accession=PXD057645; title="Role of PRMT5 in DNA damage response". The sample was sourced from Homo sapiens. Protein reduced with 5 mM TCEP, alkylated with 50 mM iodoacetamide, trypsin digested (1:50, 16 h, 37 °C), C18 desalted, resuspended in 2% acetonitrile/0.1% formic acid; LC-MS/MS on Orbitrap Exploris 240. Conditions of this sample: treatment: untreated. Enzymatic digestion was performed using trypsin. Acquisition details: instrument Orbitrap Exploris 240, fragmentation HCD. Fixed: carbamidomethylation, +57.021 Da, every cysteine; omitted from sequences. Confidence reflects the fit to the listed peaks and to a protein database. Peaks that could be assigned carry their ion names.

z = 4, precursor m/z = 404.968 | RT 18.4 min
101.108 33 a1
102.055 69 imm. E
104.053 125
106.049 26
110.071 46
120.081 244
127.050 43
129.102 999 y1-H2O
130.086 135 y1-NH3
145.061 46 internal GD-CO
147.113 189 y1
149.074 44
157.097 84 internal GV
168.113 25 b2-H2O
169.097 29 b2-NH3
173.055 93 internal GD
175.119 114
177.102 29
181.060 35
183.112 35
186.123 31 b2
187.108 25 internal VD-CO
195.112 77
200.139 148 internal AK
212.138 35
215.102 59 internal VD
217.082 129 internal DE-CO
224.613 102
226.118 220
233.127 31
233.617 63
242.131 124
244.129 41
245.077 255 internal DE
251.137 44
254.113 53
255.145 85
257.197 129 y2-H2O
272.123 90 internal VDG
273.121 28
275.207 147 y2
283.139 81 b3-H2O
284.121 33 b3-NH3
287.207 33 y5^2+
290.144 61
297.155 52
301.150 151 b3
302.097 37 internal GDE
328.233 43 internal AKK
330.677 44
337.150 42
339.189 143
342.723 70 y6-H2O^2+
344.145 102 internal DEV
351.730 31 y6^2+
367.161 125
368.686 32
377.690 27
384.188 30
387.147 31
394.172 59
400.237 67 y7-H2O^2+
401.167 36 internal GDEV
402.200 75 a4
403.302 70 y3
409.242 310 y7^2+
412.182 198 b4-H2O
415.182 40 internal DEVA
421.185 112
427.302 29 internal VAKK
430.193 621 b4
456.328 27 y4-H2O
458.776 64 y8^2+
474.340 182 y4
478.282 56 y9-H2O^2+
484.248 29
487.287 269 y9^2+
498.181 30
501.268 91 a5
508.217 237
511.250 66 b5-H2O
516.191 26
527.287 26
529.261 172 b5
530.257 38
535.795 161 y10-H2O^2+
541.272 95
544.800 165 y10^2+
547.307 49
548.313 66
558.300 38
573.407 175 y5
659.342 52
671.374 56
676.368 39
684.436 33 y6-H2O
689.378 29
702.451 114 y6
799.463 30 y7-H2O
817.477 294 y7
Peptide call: KGDEVDGVDEVAKKK, probability 0.99
PTMs: none
Theoretical neutral mass: 1615.8417 Da
Explained intensity: 67%
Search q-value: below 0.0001
Protein's organism: Homo sapiens
Residues the ladder does not order: K1-G2